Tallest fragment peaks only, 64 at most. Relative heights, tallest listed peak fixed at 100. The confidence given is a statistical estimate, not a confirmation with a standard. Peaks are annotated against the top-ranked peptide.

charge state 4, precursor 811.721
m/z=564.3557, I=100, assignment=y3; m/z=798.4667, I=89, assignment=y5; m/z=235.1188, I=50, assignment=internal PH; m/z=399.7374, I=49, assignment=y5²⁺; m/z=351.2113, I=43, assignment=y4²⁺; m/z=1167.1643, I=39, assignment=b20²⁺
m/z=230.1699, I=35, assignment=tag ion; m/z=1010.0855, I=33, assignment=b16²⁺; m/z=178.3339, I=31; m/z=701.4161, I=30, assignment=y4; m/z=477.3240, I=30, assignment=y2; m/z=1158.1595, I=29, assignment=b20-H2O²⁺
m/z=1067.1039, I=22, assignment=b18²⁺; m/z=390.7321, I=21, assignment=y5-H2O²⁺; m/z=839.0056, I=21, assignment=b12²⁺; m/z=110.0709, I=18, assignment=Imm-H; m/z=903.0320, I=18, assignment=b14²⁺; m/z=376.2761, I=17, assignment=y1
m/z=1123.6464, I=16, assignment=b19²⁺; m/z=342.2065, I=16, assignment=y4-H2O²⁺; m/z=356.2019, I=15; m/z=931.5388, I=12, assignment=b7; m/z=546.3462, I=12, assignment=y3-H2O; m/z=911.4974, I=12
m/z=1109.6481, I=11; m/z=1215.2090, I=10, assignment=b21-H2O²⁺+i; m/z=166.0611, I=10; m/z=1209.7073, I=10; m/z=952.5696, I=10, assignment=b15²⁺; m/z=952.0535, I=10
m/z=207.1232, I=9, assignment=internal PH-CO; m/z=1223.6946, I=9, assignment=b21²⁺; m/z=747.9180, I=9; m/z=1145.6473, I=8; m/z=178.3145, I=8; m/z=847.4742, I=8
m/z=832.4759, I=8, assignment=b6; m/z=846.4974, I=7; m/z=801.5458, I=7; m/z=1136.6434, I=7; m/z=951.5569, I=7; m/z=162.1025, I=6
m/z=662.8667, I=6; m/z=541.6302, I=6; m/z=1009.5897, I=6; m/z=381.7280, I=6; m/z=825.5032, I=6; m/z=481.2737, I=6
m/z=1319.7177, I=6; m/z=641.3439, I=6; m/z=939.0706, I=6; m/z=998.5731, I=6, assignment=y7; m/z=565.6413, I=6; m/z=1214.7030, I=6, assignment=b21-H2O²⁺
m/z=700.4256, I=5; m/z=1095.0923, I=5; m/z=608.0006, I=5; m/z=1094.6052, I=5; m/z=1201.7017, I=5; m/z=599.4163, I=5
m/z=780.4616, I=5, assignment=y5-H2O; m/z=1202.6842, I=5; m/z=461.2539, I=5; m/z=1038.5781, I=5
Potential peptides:
  TTTGNK[+229.1629]VFGALK[+229.1629]GAVDGGLSIPHSTK[+229.1629] [0.99]
Mods: a TMT 6/10/11-plex tag on K6, a TMT 6/10/11-plex tag on K12 and a TMT 6/10/11-plex tag on K26
Molecular formula: C136[13C]12H246N35[15N]3O42
Calculated monoisotopic mass: 3242.8595 Da
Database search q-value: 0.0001
Protein: Large ribosomal subunit protein uL18 (RPL5, P46777)
Position in protein: 153-178
Species: Homo sapiens

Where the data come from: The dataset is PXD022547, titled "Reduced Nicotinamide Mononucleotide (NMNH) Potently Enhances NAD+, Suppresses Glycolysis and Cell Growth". Species of origin: Homo sapiens. The sample: material: cultured cells. Protease used: trypsin. Acquired on Orbitrap Fusion Lumos with HCD.